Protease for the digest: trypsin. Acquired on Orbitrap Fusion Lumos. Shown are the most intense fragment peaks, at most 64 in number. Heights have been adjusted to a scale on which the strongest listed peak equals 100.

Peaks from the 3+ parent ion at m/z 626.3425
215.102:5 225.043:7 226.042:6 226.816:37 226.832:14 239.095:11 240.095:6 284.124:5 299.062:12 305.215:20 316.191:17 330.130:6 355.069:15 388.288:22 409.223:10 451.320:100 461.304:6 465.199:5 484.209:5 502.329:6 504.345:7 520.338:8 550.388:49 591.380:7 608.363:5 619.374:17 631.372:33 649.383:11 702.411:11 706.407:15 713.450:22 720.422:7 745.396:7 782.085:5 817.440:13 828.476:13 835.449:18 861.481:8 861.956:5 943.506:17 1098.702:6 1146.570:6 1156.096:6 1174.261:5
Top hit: ESK(tmtpro)ADVDDYVK(tmtpro)
How sure: 0.99
Bond coverage: 8 of 10
Protein's organism: Bdellovibrio bacteriovorus
Measured neutral mass: 1876.006 Da
Order not fixed by the main ion series: E1-K3
Fragment annotation:
- y1, 451.320
- y2, 550.388
- b3-H2O, 631.372
- y3, 713.450
- intact tag, 305.215
- b5, 835.449
- b3-H2O^2+, 316.191
- internal-K(tmtpro)AD, 619.374
- y5, 943.506
- internal-SK(tmtpro)AD, 706.407
- b5-H2O, 817.440
- y4, 828.476
- b4-H2O, 702.411
- b3, 649.383
- b5-H2O^2+, 409.223
- internal-SK(tmtpro), 520.338
- internal-SK(tmtpro)A, 591.380
- internal-K(tmtpro)A, 504.345
- b4, 720.422
- b8-H2O, 1146.570
- internal-DVD, 330.130
- internal-SK(tmtpro)-H2O, 502.329
- internal-DV, 215.102